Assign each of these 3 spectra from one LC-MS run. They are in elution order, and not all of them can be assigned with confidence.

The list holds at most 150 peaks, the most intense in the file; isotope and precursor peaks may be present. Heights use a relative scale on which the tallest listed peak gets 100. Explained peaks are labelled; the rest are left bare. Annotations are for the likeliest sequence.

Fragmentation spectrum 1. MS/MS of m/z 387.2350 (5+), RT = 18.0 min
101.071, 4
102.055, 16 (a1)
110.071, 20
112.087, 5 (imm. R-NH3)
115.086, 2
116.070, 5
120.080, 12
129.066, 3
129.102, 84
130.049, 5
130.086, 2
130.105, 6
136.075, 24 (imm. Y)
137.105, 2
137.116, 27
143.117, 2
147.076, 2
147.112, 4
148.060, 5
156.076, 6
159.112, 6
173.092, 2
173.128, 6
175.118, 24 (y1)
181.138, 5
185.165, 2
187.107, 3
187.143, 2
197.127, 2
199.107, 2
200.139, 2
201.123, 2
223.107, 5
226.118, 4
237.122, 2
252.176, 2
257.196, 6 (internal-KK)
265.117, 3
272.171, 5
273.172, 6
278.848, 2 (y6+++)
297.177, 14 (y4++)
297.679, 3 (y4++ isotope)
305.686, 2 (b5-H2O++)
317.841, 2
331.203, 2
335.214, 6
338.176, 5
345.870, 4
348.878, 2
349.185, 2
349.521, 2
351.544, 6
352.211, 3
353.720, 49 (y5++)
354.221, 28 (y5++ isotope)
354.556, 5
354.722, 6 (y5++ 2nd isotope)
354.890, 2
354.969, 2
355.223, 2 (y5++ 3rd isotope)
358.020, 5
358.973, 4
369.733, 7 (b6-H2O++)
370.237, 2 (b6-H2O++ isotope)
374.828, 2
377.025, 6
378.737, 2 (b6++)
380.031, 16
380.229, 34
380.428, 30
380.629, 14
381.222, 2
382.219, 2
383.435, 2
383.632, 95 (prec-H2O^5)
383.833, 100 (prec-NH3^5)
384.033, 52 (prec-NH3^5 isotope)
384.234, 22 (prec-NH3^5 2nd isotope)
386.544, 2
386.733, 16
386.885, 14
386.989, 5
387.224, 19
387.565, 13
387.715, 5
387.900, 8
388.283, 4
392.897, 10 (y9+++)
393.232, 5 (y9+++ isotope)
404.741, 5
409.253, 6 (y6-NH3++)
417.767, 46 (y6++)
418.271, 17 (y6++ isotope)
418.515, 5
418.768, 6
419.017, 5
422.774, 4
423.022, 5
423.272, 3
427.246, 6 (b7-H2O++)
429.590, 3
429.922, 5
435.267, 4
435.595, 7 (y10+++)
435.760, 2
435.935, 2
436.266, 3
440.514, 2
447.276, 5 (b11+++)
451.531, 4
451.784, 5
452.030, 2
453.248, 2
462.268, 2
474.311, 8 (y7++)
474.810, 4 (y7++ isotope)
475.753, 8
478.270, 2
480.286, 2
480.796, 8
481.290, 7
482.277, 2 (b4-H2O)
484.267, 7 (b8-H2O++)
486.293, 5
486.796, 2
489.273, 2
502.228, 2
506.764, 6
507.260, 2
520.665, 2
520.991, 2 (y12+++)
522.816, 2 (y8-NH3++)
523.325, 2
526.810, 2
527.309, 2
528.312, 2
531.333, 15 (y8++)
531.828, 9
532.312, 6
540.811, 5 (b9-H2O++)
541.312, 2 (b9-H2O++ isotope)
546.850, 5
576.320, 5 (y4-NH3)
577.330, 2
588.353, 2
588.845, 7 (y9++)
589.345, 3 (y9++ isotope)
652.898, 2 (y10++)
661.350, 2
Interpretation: ENKKKKN[Deamidated]NIKLYVRR, 0.70 or ENKKKKNN[Deamidated]IKLYVRR, 0.25
Precursor neutral mass: 1931.139 Da

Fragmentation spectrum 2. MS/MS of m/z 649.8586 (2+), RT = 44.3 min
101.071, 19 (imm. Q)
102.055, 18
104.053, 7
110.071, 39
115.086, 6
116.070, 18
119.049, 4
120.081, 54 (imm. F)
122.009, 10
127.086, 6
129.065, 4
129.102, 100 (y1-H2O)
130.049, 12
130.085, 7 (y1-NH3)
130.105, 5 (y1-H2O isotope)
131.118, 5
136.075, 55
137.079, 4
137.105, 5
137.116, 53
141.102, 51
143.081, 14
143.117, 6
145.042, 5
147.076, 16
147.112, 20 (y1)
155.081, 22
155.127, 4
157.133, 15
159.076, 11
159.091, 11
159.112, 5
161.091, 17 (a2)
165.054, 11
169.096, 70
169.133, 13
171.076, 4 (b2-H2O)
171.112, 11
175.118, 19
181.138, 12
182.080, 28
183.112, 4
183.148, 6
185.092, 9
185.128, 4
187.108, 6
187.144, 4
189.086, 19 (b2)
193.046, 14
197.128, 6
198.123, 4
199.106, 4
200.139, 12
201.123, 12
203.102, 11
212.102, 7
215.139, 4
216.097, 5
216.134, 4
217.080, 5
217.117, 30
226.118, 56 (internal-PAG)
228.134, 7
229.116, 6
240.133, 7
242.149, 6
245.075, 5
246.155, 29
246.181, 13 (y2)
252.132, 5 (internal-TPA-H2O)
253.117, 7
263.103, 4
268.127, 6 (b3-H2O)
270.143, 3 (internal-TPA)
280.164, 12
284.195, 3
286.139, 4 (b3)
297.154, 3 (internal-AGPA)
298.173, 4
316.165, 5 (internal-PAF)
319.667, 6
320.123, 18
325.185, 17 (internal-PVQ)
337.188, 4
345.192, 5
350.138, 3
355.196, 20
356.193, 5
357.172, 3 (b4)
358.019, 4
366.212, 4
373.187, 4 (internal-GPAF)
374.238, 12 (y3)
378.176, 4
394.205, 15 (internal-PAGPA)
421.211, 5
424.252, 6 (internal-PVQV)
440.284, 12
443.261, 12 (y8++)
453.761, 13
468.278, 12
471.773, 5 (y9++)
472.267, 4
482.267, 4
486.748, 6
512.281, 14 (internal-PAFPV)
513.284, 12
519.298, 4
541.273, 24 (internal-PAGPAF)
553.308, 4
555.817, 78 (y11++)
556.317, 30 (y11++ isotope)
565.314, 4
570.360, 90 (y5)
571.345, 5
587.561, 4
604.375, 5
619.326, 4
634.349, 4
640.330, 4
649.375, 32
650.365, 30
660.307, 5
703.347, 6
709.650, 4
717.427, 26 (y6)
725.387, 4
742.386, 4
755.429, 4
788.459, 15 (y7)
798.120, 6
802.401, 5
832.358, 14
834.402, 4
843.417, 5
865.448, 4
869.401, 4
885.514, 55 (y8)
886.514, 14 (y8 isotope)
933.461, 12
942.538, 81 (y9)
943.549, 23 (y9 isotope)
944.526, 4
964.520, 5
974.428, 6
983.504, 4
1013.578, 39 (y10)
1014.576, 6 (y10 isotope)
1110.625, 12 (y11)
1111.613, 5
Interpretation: STPAGPAFPVQVK, 0.99
Modifications: none
Mass error: -0.3 ppm
Protein's organism: Homo sapiens
Precursor neutral mass: 1297.703 Da

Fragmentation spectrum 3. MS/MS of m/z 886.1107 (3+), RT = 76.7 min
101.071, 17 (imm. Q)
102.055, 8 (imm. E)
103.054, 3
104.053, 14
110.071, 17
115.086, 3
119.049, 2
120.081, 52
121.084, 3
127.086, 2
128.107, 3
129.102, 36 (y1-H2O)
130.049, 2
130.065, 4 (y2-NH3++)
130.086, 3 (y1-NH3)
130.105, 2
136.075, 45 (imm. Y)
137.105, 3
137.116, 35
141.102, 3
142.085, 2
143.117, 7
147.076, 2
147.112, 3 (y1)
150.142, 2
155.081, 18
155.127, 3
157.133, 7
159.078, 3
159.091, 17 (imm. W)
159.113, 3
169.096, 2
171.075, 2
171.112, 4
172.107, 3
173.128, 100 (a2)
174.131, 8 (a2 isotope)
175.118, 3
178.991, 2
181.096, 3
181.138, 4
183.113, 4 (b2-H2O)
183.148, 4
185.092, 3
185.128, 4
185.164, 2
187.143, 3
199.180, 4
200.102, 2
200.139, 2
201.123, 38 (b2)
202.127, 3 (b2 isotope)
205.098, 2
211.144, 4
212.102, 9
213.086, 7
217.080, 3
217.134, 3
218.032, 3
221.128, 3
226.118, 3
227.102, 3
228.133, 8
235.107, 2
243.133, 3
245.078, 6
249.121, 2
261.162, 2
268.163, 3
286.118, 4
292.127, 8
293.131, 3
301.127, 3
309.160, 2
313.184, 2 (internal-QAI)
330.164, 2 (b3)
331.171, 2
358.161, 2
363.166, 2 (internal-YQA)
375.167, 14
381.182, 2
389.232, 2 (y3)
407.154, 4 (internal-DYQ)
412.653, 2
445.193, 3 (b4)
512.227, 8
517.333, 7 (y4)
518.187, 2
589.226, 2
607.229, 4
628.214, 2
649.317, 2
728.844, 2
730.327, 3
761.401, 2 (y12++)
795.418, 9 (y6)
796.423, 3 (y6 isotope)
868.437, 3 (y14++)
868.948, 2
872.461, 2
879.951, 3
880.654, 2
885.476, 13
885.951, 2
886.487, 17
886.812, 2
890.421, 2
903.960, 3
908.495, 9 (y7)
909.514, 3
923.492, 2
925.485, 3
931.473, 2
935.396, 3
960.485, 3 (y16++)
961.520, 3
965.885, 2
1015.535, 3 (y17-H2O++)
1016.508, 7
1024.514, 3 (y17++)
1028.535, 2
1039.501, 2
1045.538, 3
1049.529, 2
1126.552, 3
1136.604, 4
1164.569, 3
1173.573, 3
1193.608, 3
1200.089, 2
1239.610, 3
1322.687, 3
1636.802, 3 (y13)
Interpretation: TVEDYQAIVDAEWNILYDKLEK selected as M+1, 0.80 or TVEDYQAIVDAEWN[Deamidated]ILYDKLEK, 0.10
Protein's organism: Homo sapiens
Precursor neutral mass: 2655.310 Da (M+1 peak)

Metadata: Species: Homo sapiens. Conditions of this sample: material: cell lysate; method: SILAC, Q Exactive; silac pair: MCF-10A vs MCF-7. The peptide ions were fragmented by HCD.